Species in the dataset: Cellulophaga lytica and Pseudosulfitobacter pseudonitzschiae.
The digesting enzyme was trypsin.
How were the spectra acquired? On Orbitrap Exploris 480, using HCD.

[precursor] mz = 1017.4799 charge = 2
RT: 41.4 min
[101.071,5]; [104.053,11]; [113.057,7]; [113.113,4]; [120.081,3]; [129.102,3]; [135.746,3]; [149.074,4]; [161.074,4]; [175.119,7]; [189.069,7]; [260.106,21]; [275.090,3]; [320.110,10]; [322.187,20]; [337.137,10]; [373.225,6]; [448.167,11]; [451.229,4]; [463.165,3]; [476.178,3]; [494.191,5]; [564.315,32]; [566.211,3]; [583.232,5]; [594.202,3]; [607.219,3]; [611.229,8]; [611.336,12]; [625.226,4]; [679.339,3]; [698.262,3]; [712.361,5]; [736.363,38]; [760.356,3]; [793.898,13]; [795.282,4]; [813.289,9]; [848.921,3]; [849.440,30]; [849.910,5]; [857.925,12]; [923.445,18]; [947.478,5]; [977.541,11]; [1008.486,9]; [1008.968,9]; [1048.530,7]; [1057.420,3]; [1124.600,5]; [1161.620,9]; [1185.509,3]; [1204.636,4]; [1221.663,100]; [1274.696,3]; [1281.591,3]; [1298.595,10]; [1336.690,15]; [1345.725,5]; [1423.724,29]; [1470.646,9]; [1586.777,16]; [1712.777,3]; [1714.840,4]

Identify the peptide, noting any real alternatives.
GMMQYSDPFKIGDLEFR
Posterior probability: 0.99

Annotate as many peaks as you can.
101.071 (imm. Q) | 104.053 (imm. M) | 120.081 (imm. F) | 161.074 (a2) | 175.119 (y1) | 189.069 (b2) | 260.106 (internal MQ) | 320.110 (b3) | 322.187 (y2) | 373.225 (internal PFK) | 448.167 (b4) | 451.229 (y3) | 494.191 (internal QYSD) | 564.315 (y4) | 594.202 (b5-NH3) | 611.229 (b5) | 611.336 (y10++) | 679.339 (y5) | 698.262 (b6) | 712.361 (y12++) | 736.363 (y6) | 793.898 (y13++) | 795.282 (b7-H2O) | 813.289 (b7) | 848.921 (y14-H2O++) | 849.440 (y7) | 857.925 (y14++) | 923.445 (y15++) | 977.541 (y8) | 1008.968 (prec-NH3++) | 1057.420 (b9) | 1124.600 (y9) | 1185.509 (b10) | 1204.636 (y10-NH3) | 1221.663 (y10) | 1298.595 (b11) | 1336.690 (y11) | 1423.724 (y12) | 1470.646 (b13) | 1586.777 (y13) | 1712.777 (b15) | 1714.840 (y14)